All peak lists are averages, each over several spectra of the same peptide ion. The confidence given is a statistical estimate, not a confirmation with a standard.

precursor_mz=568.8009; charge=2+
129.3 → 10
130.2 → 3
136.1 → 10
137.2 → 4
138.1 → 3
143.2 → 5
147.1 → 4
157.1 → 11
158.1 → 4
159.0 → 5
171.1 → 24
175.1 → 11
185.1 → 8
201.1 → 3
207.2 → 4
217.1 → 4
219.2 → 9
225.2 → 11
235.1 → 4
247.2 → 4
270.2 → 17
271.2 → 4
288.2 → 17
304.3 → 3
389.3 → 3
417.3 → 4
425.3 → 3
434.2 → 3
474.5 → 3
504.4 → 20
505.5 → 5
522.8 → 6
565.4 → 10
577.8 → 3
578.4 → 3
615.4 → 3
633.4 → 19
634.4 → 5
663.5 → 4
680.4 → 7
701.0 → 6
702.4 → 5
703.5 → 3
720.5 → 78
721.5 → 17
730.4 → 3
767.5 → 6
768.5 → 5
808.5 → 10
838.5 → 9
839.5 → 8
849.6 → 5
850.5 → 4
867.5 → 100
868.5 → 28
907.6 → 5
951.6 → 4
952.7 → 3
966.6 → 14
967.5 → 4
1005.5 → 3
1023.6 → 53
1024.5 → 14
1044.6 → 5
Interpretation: IGVFSESELR, very high, 99%
Modifications: none
Elemental formula: C50H81N13O17
Theoretical neutral mass: 1135.5873 Da
Explained intensity: 65%
Cleavages seen: 6 of 9
Peak labels: a2 = 143.2 | y1-H2O = 157.1 | b2 = 171.1 | y1 = 175.1 | b3 = 270.2 | y2 = 288.2 | a4 = 389.3 | y4 or b5 = 504.4 | y5 or b6 = 633.4 | y6 = 720.5 | y6 13C = 721.5 | y7 = 867.5 | y7 13C = 868.5 | y8 = 966.6 | y8 13C = 967.5 | y9-H2O = 1005.5 | y9 = 1023.6 | y9 13C = 1024.5

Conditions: The sample analysed here came from Zea mays. Dissociation method: HCD. MS2 resolution: low (0.5 m/z tolerance).